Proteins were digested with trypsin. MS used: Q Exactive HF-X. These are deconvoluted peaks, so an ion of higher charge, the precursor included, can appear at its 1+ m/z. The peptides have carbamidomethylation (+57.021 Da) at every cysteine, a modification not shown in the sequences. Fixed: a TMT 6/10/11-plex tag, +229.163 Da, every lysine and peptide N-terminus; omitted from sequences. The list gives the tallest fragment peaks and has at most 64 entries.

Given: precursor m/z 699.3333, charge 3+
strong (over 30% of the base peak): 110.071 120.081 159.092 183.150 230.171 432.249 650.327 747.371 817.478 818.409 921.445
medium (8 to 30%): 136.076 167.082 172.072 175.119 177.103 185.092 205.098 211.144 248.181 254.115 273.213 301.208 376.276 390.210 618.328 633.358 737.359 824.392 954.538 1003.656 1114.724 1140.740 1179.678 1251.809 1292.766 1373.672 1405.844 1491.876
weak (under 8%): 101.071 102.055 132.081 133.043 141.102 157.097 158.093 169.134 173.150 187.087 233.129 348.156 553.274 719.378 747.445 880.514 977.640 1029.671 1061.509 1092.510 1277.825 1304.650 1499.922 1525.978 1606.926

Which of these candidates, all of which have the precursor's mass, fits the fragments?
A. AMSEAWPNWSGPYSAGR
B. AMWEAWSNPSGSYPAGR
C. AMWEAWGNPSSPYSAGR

Option C: AMWEAWGNPSSPYSAGR.

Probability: 99%
Labelled peaks: imm(E) at 102.055 | imm(Y) at 136.076 | y1-NH3 at 158.093 | imm(W) at 159.092 | y1 at 175.119 | whole tag at 230.171 | a1 at 273.213 | b1 at 301.208 | internal SPY at 348.156 | y4 at 390.210 | b2 at 432.249 | y5 at 553.274 | b3 at 618.328 | y6 at 650.327 | a4 at 719.378 | y7 at 737.359 | b4 at 747.371 | b5 at 818.409 | y8 at 824.392 | y9 at 921.445 | b7 at 1061.509 | y11 at 1092.510